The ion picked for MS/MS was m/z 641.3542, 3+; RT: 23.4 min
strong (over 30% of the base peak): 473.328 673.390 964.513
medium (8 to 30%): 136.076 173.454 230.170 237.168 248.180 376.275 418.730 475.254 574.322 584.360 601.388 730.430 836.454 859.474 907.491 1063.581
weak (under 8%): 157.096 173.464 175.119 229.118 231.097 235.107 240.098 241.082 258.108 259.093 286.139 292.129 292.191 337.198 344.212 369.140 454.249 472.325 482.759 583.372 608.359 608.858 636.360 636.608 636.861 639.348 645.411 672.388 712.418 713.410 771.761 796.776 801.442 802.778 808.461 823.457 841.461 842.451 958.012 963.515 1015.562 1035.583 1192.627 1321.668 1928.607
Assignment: [TMT6plex]-NMVVYAGVEEQPK[TMT6plex] [almost certain, 99%]
Modifications: a TMT 6/10/11-plex tag on the N-terminus and a TMT 6/10/11-plex tag on K13
Monoisotopic mass: 1921.0385 Da
Share of listed intensity explained: 78%
Bonds covered: 12 of 12
From protein: Proteasome activator complex subunit 4 (PSME4, Q14997)
Measured neutral mass: 1921.041 Da
Residues the ladder does not order: none
Interpreted peaks: [(473.328, "y_2"), (964.513, "b_7"), (673.390, "b_4"), (836.454, "b_5"), (574.322, "b_3"), (376.275, "y_1"), (136.076, "immonium Y"), (907.491, "b_6"), (859.474, "y_5"), (1063.581, "b_8"), (730.430, "y_4"), (584.360, "y_3-NH3"), (237.168, "y_2++"), (230.170, "whole tag"), (601.388, "y_3"), (475.254, "b_2"), (241.082, "int(EE-H2O)"), (1192.627, "b_9"), (259.093, "int(EE)"), (292.129, "int(YAG)"), (240.098, "int(EQ-H2O)"), (1321.668, "b_10"), (1015.562, "y_7"), (157.096, "int(GV)"), (842.451, "y_5-NH3"), (229.118, "int(VE)"), (286.139, "int(GVE)"), (344.212, "b_1"), (841.461, "y_5-H2O"), (235.107, "int(YA)"), (258.108, "int(EQ)"), (1035.583, "a_8"), (712.418, "y_4-H2O"), (808.461, "a_5"), (231.097, "int(EE-CO)"), (713.410, "y_4-NH3")]

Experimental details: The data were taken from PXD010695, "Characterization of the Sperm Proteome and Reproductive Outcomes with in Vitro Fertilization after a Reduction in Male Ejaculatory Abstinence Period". The sample under study is from Homo sapiens. Conditions of this sample: material: sperm from semen; clinical group: normal. The sample was digested using trypsin. Run on Orbitrap Fusion, fragmented with HCD.